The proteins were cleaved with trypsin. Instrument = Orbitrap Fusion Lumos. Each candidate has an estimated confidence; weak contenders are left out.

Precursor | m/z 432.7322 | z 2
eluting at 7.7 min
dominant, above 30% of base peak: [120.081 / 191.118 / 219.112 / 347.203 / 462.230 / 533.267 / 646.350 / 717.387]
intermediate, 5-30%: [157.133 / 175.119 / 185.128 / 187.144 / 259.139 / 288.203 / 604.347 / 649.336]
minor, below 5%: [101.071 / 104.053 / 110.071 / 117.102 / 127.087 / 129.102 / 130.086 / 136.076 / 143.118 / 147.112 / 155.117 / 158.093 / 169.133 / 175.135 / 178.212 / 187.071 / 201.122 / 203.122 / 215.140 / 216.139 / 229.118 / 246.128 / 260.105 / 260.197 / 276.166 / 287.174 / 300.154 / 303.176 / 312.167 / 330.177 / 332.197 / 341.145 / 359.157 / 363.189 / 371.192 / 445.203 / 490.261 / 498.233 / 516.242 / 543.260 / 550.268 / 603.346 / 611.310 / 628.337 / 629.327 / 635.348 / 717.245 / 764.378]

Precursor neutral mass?
First m/z − 1.00728, then × 2: 863.450 Da.

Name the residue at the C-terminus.
Residue: arginine (R).

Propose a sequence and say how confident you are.
FAIADATR
ID confidence: 0.99

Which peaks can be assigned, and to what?
  175.119 y1+ +R
  276.166 y2+ +T
  347.203 y3+ +A
  462.230 y4+ +D
  533.267 y5+ +A
  646.350 y6+ +I
  717.387 y7+ +A
  219.112 b2+ +FA
  332.197 b3+ +I
  158.093 y1-NH3+
  259.139 y2-NH3+
  330.177 y3-NH3+
  445.203 y4-NH3+
  516.242 y5-NH3+
  628.337 y6-H2O+
  629.327 y6-NH3+
  191.118 a2+
  157.133 internal AI-CO
  185.128 internal AI
  187.071 internal AD
  300.154 internal IAD
  359.157 internal ADAT
  371.192 internal AIAD
  120.081 immonium F